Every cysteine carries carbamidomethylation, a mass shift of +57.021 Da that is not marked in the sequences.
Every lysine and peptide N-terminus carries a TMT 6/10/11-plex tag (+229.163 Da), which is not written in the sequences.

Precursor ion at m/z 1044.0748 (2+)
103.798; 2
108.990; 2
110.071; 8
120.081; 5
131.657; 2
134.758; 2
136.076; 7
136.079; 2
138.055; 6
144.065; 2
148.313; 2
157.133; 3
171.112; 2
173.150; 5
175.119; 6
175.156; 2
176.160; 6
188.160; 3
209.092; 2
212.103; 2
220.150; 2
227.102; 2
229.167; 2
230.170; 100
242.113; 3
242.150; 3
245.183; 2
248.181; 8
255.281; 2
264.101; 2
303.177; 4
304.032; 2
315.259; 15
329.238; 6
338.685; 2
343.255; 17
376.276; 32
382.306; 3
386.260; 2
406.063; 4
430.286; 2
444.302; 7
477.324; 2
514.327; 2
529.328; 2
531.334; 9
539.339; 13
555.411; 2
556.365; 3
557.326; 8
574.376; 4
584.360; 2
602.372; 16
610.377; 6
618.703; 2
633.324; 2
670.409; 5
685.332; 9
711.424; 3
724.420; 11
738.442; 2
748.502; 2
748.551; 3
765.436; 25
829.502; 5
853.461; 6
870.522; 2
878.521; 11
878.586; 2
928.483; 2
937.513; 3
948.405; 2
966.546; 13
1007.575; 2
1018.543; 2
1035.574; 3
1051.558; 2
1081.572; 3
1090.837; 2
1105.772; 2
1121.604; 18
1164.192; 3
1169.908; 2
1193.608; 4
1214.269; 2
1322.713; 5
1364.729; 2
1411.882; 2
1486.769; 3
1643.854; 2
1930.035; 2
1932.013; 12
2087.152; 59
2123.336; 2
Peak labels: {"y(1)+ +K": 376.276, "y(2)+ +Y": 539.339, "y(3)+ +A": 610.377, "y(4)+ +N": 724.420, "y(5)+ +E": 853.461, "y(6)+ +I": 966.546, "y(7)+ +D": 1081.572, "y(9)+ +LQ": 1322.713, "y(12)+ +SAY": 1643.854, "b(1)+ +I": 343.255, "b(2)+ +T": 444.302, "b(3)+ +S": 531.334, "b(4)+ +A": 602.372, "b(5)+ +Y": 765.436, "b(6)+ +L": 878.521, "b(8)+ +QD": 1121.604, "b(4)-H2O+": 584.360, "a(1)+": 315.259, "a(4)+": 574.376, "precursor+": 2087.152, "immonium Y": 136.076, "whole tag": 230.170}
Top candidate: ITSAYLQDIENAYK [near certain]
Modified residues: only the fixed ones
Molecular formula: C89[13C]8H153N19[15N]2O29
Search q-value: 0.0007
Source protein: NADH dehydrogenase [ubiquinone] 1 alpha subcomplex subunit 10, mitochondrial (NDUFA10, O95299)
Position in protein: 229-242
Protein's organism: Homo sapiens
Neutral mass: 2086.135 Da
Stretches of unproven order: none

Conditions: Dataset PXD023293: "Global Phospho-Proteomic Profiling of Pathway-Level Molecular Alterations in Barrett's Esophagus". Species: Homo sapiens. Experimental condition: material: esophageal biopsy; multiplexed: Barrett's esophagus, paired adjacent normal and non-Barrett's control biopsies. For digestion, trypsin was used. Instrument | Q Exactive HF-X. Fragments with a clear isotope pattern were recalculated as singly charged ions.